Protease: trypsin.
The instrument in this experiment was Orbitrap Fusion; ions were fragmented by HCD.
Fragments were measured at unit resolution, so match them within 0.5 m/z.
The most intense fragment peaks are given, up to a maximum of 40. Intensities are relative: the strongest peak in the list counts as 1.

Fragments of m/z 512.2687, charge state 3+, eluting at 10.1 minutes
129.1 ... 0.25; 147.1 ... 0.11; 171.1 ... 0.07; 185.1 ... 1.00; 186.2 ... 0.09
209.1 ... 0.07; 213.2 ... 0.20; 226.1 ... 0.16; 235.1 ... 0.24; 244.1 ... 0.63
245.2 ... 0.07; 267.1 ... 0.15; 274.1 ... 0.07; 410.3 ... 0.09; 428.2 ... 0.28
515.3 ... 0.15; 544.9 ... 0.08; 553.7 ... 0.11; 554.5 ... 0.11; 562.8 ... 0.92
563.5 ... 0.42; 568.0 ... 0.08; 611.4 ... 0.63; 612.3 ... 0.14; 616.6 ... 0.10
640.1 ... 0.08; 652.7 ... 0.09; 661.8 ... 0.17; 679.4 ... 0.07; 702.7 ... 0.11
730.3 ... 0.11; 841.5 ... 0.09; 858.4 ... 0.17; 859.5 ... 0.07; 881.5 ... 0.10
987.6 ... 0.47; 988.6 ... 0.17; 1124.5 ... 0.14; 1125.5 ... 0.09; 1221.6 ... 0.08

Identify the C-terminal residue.
Lysine (K)

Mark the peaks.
{"147.1": "y1 +K", "244.1": "y2 +P", "428.2": "y4 +PS", "515.3": "y5 +S", "730.3": "y7 +NT", "858.4": "y8 +Q", "987.6": "y9 +E", "1124.5": "y10 +H", "562.8": "y10^2+", "1221.6": "y11 +P", "611.4": "y11^2+", "661.8": "y12^2+ +T", "213.2": "b2 +IV", "554.5": "b10^2+", "129.1": "y1-18", "226.1": "y2-18", "410.3": "y4-18", "553.7": "y10-18^2+", "185.1": "a2", "859.5": "y8 isotope", "988.6": "y9 isotope", "1125.5": "y10 isotope"}

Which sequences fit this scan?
{"IVTPHEQNTSPSPK": "firm, 99%"}

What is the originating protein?
Sodium/potassium-transporting ATPase subunit alpha (ATP1A4, A0A344X2S4), residues 9 to 22.

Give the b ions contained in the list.
b2 and b10.

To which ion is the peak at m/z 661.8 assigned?
Assignment for m/z 661.8: y12^2+, i.e. the last 12 residues (TPHEQNTSPSPK), charge 2+.

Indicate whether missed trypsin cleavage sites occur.
None.